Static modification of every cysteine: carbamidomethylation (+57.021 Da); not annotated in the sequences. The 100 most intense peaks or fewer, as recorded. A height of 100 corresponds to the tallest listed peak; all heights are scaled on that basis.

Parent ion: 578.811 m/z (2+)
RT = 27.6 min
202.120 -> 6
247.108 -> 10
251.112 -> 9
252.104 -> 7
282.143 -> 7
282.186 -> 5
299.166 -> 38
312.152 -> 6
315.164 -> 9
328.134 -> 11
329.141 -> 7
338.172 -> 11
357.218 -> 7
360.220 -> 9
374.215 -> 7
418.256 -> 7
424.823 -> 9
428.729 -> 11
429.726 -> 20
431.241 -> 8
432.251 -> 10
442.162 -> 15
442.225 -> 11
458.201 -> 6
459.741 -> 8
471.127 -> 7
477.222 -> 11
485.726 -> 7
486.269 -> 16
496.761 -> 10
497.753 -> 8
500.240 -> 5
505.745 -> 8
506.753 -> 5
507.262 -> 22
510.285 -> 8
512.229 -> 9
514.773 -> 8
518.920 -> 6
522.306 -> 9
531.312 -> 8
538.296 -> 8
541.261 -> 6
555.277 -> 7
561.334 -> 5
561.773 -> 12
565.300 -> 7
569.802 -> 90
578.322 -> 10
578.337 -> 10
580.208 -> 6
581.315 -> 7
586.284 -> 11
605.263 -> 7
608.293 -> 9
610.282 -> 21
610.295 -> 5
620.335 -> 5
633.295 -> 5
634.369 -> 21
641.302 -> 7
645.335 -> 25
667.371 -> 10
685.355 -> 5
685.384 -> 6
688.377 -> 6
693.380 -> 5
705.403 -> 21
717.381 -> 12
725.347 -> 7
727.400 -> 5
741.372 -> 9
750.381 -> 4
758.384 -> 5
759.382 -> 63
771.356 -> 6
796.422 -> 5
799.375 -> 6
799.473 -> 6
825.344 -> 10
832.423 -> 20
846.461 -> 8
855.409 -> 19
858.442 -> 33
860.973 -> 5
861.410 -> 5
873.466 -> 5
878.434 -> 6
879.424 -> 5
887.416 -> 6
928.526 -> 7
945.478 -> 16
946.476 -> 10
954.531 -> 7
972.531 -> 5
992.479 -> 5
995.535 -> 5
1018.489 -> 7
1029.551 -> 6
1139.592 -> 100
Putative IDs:
1. QGLVNDVFHK: very strong
Calculated mass: 1155.6037 Da | Intensity explained: 31% | Cleavages seen: 6 of 9 | Protein match: Ubiquinone/menaquinone biosynthesis C-methyltransferase UbiE (ubiE, Q576Q0) | Location: 38-47 | Organism: Brucella abortus | Measured neutral mass: 1155.607 Da | Residues whose order the peaks leave open: D6-V7, F8-K10
Fragment matches: 431.241 y3, 645.335 y5, 759.382 y6, 858.442 y7, 429.726 y7++, 486.269 y8++, 514.773 y9++, 299.166 b3, 741.372 y6-H2O, 282.143 b3-NH3, 610.282 b6-NH3, 992.479 b9-H2O, 496.761 b9-H2O++, 569.802 precursor-H2O++

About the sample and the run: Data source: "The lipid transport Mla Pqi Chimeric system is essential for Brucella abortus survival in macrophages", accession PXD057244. The material is from Brucella abortus. The study characterises Mpc, a lipid transport complex with homology to the Mla and Pqi systems, in Brucella abortus, looking at its roles in envelope stress tolerance, macrophage survival and outer membrane vesicle lipid composition. This proteomics dataset is a Strep-tag pull-down of MpcA from a strain carrying chromosomal MpcA-StrepTag, used to identify its interaction partners. Conditions of this sample: material: cell lysate; extract: Strep-tag affinity pull-down of MpcA (MagStrep XT beads). Cleavage enzyme: trypsin. Data acquired on timsTOF Pro.